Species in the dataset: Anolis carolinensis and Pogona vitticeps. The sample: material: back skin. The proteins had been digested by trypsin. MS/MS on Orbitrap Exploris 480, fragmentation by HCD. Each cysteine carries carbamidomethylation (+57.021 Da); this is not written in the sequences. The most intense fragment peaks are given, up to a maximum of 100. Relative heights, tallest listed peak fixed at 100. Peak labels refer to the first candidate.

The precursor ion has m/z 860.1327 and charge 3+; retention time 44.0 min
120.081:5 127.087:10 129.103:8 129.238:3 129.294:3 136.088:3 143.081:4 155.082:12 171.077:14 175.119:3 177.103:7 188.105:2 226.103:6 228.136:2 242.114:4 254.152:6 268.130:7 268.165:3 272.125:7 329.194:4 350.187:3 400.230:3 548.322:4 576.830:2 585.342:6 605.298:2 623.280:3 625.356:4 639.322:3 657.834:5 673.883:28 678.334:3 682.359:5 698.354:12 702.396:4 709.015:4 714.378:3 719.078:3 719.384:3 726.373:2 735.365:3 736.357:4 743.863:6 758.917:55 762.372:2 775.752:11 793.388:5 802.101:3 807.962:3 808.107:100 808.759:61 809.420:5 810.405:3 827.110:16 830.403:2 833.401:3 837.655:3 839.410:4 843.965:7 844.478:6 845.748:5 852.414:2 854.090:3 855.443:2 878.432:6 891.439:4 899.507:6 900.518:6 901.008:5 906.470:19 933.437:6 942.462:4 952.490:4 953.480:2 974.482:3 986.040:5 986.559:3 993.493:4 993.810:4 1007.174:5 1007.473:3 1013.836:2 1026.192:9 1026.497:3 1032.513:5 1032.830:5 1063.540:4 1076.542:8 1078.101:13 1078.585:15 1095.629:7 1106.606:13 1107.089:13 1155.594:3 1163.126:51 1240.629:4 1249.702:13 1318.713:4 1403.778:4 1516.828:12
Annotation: 808.11 -> y26^3, 758.92 -> y16^2, 1163.13 -> y25^2, 673.88 -> y14^2, 827.11 -> y27^3, 1078.10 -> y23^2, 1249.70 -> y13, 1106.61 -> y24^2, 1516.83 -> y16, 775.75 -> y25^3, 129.10 -> a2, 268.13 -> internal-GPP[+15.9949], 843.97 -> y18^2, 1095.63 -> y11, 900.52 -> y19^2, 254.15 -> b3, 899.51 -> y9, 585.34 -> y6, 986.04 -> y21^2, 548.32 -> y11^2, 702.40 -> y15^2, 329.19 -> y3, 1403.78 -> y15, 242.11 -> internal-GPS, 625.36 -> y13^2, 175.12 -> y1, 576.83 -> y12^2
Proposed peptide: VGPP[+15.9949]GPSGNIGLP[+15.9949]GPPGPVGKEGAKGPR
Conf.: 0.90
Mods: oxidation on P4 and oxidation on P13; Elemental formula: C113H184N34O35; Calculated monoisotopic mass: 2577.3663 Da; Neutral mass: 2577.376 Da; Residues whose order the peaks leave open: P6-S7, G8-N9, G11-L12, P18-V19, G20-E22, G23-K25, G26-P27